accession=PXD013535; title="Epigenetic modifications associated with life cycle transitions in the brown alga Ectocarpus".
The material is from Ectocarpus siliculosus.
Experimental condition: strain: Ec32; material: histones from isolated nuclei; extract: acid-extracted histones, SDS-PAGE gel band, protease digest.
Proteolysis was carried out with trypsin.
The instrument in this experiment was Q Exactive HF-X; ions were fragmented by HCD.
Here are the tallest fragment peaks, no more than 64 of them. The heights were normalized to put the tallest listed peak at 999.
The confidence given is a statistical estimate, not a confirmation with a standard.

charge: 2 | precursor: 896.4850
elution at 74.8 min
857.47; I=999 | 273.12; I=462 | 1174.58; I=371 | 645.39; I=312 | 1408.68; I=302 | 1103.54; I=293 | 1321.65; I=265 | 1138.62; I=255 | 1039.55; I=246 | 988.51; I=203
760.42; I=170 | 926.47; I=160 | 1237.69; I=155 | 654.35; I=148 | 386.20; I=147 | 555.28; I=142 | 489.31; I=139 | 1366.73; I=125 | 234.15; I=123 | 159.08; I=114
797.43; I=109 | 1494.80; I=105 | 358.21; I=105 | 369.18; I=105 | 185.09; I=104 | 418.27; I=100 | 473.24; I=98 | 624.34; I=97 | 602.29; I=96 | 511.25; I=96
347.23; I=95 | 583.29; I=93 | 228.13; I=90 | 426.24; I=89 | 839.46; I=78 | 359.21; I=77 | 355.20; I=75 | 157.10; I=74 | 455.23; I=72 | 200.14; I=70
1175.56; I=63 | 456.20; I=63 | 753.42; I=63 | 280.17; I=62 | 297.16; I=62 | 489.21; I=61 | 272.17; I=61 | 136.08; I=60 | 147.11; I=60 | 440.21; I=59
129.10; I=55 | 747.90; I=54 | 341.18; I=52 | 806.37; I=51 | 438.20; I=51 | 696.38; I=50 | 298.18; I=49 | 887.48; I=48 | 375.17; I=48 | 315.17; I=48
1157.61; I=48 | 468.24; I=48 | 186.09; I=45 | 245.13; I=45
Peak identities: y10 at 1138.62, y9 at 1039.55, y8 at 926.47, y11 at 1237.69, b7 at 654.35, b6 at 555.28, y12 at 1366.73, y7 at 797.43, y14 at 1494.80, b2 at 185.09, y5 at 583.29, b5 at 426.24, y3 at 359.21, b4 at 355.20, a2 at 157.10, y8-NH3^2 at 455.23, b3-H2O at 280.17, y2 at 272.17, y14^2 at 747.90, y6 at 696.38, b3 at 298.18, p-H2O^2 at 887.48, PLGAE internal at 468.24
Hits:
1) SPLGAEVVLETLSHSPR: 99%
Elemental formula: C78H130N22O26; Monoisotopic mass: 1790.9527 Da; Precursor mass error: +1.6 ppm; Intensity explained: 29%; Bond coverage: 13 of 16; Observed mass: 1790.955 Da; Order not shown by the fragments: S1-P2, S13-H14, P16-R17